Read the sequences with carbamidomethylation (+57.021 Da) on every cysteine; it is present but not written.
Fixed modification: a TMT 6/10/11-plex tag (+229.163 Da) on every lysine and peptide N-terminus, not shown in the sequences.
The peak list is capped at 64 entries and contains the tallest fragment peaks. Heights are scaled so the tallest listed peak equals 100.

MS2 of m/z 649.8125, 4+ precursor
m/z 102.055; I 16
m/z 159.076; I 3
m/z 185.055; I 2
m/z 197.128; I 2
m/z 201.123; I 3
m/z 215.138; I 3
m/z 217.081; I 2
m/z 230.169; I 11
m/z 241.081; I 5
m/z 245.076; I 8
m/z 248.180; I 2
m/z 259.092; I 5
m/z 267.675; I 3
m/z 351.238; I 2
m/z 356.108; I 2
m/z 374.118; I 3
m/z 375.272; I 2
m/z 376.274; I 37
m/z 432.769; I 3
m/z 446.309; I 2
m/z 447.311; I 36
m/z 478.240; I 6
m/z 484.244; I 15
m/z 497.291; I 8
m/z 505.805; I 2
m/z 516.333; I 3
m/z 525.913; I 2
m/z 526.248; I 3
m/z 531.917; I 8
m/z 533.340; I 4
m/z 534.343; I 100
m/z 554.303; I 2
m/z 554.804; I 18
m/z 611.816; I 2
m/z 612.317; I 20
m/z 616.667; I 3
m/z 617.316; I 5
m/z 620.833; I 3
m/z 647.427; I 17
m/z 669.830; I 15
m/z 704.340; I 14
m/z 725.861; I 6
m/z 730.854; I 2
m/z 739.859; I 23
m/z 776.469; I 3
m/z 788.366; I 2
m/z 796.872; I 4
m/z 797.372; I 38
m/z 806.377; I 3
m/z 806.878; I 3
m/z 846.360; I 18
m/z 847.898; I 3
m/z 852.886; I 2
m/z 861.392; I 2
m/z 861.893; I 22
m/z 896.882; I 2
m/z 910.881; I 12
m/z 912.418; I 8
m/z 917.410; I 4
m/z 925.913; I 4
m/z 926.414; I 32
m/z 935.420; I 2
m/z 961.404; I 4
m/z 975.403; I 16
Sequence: GGKYEDDDS[+79.9663]ADEEISAK (99%)
Modifications: phosphorylation on S9 | Formula: C98[13C]12H174N22[15N]3O44P | Calculated monoisotopic mass: 2595.2198 Da | Error: +0.4 ppm | Backbone bonds with an ion: 12 of 16 | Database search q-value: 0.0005 | Protein match: Protein KRI1 homolog (kri1, Q6DRJ4) | Protein's organism: Danio rerio
Annotated peaks: 102.055 E immonium | 159.076 internal SA | 201.123 internal IS | 217.081 internal ED-CO | 230.169 intact tag | 241.081 internal EE-H2O | 245.076 internal ED | 259.092 internal EE | 267.675 y3++ | 351.238 b3++ | 356.108 internal DEE-H2O | 374.118 internal DEE | 376.274 y1+ | 432.769 b4++ | 447.311 y2+ | 497.291 b5++ | 516.333 y3-H2O+ | 534.343 y3+ | 554.804 b6++ | 612.317 b7++ | 647.427 y4+ | 669.830 b8++ | 704.340 b9-H3PO4++ | 739.859 b10-H3PO4++ | 776.469 y5+ | 797.372 b11-H3PO4++ | 846.360 b11++ | 861.893 b12-H3PO4++ | 910.881 b12++ | 926.414 b13-H3PO4++ | 975.403 b13++

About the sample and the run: Biological source: Danio rerio. Proteolytic enzyme: trypsin. Data were collected with HCD fragmentation on Q Exactive Plus.